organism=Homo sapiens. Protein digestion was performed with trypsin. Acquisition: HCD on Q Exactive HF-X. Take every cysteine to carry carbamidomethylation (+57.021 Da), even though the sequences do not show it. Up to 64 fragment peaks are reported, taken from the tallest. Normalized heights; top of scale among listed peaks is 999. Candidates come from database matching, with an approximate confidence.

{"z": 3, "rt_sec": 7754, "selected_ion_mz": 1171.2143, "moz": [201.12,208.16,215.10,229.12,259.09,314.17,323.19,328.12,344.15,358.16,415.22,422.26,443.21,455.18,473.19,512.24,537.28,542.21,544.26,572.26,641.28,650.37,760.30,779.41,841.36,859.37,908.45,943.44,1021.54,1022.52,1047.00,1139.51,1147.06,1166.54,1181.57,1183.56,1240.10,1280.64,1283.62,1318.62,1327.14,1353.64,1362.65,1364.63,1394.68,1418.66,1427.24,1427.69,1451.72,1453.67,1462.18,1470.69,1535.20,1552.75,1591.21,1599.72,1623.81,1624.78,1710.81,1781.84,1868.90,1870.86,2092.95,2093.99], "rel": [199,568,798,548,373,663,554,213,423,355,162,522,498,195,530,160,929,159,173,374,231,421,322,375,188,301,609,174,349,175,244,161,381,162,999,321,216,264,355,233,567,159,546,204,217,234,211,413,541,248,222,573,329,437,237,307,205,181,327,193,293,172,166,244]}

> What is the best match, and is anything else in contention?
VDVEESEASSSVSISHSASATGNVCIEEIDVDGK[+4.0251] (99%)

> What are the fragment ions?
- internal SI, 201.12
- y2+, 208.16
- b2+, 215.10
- internal VE, 229.12
- internal EE, 259.09
- b3+, 314.17
- y3+, 323.19
- internal DVE, 344.15
- internal VEE, 358.16
- a4+, 415.22
- y4+, 422.26
- b4+, 443.21
- internal DVEE, 473.19
- y5+, 537.28
- a5+, 544.26
- b5+, 572.26
- b6-H2O+, 641.28
- y6+, 650.37
- y7+, 779.41
- b8-H2O+, 841.36
- b8+, 859.37
- y8+, 908.45
- y9+, 1021.54
- y20++, 1047.00
- y22++, 1147.06
- y10+, 1181.57
- y24++, 1240.10
- y11+, 1280.64
- y25++, 1283.62
- y26-NH3++, 1318.62
- y26++, 1327.14
- y27-H2O++, 1353.64
- y27++, 1362.65
- y12+, 1394.68
- y28-NH3++, 1418.66
- y13+, 1451.72
- y29-NH3++, 1462.18
- y29++, 1470.69
- y30++, 1535.20
- y14+, 1552.75
- y31-NH3++, 1591.21
- y31++, 1599.72
- y15+, 1623.81
- y16+, 1710.81
- y17+, 1781.84
- y18+, 1868.90
- b19-H2O+, 1870.86

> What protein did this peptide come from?
Lamin-B1 (LMNB1, P20700), residues 419 to 452.

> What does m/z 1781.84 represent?
The ion y17+ accounts for m/z 1781.84: the last 17 residues (ASATGNVCIEEIDVDGK), charge 1+.